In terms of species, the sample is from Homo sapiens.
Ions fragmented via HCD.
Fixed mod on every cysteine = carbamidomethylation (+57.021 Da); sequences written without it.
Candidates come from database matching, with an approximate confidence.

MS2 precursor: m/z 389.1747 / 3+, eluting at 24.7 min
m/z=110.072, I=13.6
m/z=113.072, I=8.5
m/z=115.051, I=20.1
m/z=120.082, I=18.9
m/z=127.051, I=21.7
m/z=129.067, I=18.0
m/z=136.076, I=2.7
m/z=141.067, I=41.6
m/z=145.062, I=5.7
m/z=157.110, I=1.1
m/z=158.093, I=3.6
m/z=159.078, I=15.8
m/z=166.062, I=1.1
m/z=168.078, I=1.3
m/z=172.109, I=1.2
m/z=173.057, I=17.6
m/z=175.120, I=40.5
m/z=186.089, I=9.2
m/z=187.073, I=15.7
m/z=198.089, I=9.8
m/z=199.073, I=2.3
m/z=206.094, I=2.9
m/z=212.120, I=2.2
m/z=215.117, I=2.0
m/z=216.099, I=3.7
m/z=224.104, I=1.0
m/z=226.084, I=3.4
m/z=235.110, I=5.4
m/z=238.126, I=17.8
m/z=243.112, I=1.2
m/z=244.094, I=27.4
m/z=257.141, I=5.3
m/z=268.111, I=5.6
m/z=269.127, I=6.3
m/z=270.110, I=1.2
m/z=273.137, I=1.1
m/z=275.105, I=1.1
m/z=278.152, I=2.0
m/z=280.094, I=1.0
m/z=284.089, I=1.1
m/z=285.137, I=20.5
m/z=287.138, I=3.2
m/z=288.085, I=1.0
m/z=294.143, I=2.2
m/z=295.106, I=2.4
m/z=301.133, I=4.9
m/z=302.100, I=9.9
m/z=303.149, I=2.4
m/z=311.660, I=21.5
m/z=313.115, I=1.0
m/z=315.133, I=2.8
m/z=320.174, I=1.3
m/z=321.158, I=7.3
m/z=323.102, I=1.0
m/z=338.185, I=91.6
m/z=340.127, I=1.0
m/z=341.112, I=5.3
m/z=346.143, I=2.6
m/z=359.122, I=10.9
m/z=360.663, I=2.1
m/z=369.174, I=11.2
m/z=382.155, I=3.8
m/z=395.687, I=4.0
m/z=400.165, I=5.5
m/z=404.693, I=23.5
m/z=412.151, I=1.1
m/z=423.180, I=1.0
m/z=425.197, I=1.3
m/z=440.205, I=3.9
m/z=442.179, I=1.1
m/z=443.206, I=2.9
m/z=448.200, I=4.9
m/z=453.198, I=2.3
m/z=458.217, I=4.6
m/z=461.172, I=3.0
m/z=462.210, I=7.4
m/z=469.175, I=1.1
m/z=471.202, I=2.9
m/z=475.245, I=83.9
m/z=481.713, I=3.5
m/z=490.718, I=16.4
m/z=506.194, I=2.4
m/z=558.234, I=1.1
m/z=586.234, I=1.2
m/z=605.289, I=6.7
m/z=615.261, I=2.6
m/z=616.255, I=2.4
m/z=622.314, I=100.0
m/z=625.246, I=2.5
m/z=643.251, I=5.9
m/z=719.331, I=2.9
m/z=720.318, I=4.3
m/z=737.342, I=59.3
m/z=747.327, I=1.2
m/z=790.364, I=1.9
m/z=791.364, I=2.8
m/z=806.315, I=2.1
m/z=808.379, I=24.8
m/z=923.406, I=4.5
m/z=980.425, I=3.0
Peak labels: 175.120 is y1, 338.185 is y2, 475.245 is y3, 238.126 is y3++, 622.314 is y4, 311.660 is y4++, 737.342 is y5, 369.174 is y5++, 808.379 is y6, 404.693 is y6++, 923.406 is y7, 462.210 is y7++, 980.425 is y8, 490.718 is y8++, 115.051 is b2, 186.089 is b3, 243.112 is b4, 157.110 is y1-H2O, 320.174 is y2-H2O, 321.158 is y2-NH3, 458.217 is y3-NH3, 605.289 is y4-NH3, 303.149 is y4-NH3++, 719.331 is y5-H2O, 720.318 is y5-NH3, 360.663 is y5-NH3++, 790.364 is y6-H2O, 395.687 is y6-H2O++, 453.198 is y7-H2O++, 481.713 is y8-H2O++, 168.078 is b3-H2O, 340.127 is b5-H2O, 158.093 is a3, 215.117 is a4, 129.067 is int GA, 145.062 is int GD-CO, 159.078 is int DA-CO, 173.057 is int GD, 187.073 is int DA, 244.094 is int AGD, 257.141 is int FH-CO, 273.137 is int HY-CO, 285.137 is int FH, 301.133 is int HY, 302.100 is int DAD, 315.133 is int AGDA, 359.122 is int GDAD, 400.165 is int DFH, 448.200 is int FHY, 471.202 is int ADFH, 110.072 is imm. H, 120.082 is imm. F, 136.076 is imm. Y
Rank 1: GGAGDADFHYR, firm, 99%
Modifications: none; Elemental formula: C50H68N16O17; Precursor mass error: +6.4 ppm; From protein: Chloride channel CLIC-like protein 1 (CLCC1, Q96S66); Protein positions: 391-401; Protein's organism: Homo sapiens; Observed mass: 1164.502 Da